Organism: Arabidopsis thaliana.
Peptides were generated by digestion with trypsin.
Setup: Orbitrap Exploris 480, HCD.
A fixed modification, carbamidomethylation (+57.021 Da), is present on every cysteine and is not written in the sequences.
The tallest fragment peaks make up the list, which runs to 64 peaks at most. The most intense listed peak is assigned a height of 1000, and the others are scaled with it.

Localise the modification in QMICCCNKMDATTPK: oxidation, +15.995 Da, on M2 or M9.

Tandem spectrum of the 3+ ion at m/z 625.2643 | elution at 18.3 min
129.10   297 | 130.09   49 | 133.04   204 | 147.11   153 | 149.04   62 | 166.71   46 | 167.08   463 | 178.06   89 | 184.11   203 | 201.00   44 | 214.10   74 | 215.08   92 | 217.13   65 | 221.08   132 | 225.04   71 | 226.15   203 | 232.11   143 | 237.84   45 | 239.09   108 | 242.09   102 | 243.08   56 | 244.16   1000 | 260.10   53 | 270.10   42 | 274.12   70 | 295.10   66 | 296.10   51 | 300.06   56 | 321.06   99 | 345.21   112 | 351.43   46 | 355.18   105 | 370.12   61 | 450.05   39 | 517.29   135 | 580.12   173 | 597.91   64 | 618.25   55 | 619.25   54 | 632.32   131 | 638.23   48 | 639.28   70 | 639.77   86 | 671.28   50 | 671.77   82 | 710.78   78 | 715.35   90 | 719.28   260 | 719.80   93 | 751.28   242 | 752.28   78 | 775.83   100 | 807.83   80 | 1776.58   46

Agreement with b2 at 260.10, y12 2+ at 751.28 and y13 2+ at 807.83 is found for M9 but not for M2. Site = M9; peptide = QMICCCNKM[+15.9949]DATTPK.

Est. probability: 99%
What each peak is: 129.10 y1-H2O, 130.09 y1-NH3, 133.04 immonium C(cam), 147.11 y1, 226.15 y2-H2O, 232.11 a2, 242.09 b2-H2O, 243.08 b2-NH3, 244.16 y2, 260.10 b2, 345.21 y3, 355.18 b3-H2O, 517.29 y5, 619.25 precursor-H2O 3+, 632.32 y6, 715.35 y7-CH4SO, 751.28 y12 2+, 775.83 y13-CH4SO 2+, 807.83 y13 2+